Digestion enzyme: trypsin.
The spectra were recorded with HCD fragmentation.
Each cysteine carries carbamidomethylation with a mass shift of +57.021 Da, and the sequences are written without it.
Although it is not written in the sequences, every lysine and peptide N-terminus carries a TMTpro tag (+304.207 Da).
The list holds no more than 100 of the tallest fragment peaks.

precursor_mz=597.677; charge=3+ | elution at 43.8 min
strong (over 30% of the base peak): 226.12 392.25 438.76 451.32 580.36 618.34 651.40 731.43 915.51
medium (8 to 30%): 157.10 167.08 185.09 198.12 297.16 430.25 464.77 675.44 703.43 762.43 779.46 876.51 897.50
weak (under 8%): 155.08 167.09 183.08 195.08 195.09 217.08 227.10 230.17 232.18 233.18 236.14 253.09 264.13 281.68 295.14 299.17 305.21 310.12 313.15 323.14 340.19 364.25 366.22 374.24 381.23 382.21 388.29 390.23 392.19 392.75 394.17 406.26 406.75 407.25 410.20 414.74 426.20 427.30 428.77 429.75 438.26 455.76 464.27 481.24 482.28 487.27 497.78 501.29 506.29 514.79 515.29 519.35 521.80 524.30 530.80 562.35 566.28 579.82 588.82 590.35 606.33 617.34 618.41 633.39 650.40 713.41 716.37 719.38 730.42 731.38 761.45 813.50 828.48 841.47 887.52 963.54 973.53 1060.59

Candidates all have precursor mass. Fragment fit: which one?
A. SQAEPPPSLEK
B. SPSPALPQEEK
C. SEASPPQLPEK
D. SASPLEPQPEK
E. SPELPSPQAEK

E
Matched b and y fragment ions: 3 for A, 4 for B, 3 for C, 3 for D and 16 for E.

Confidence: 0.99
Peak identities: 451.32: y1; 580.36: y2; 651.40: y3; 779.46: y4; 390.23: y4²⁺; 876.51: y5; 438.76: y5²⁺; 963.54: y6; 482.28: y6²⁺; 1060.59: y7; 530.80: y7²⁺; 392.25: b1; 618.34: b3; 731.43: b4; 828.48: b5; 915.51: b6; 562.35: y2-H2O; 281.68: y2-H2O²⁺; 633.39: y3-H2O; 761.45: y4-H2O; 762.43: y4-NH3; 381.23: y4-H2O²⁺; 429.75: y5-H2O²⁺; 430.25: y5-NH3²⁺; 521.80: y7-H2O²⁺; 713.41: b4-H2O; 897.50: b6-H2O; 364.25: a1; 590.35: a3; 703.43: a4; 887.52: a6; 157.10: internal PS-CO; 167.08: internal PS-H2O; 185.09: internal PS; 198.12: internal PQ-CO; 226.12: internal PQ; 227.10: internal PE; 295.14: internal SPQ-H2O; 297.16: internal PQA; 313.15: internal SPQ; 340.19: internal PEL; 410.20: internal PSPQ; 426.20: internal PQAE; 481.24: internal PSPQA; 305.21: tag ion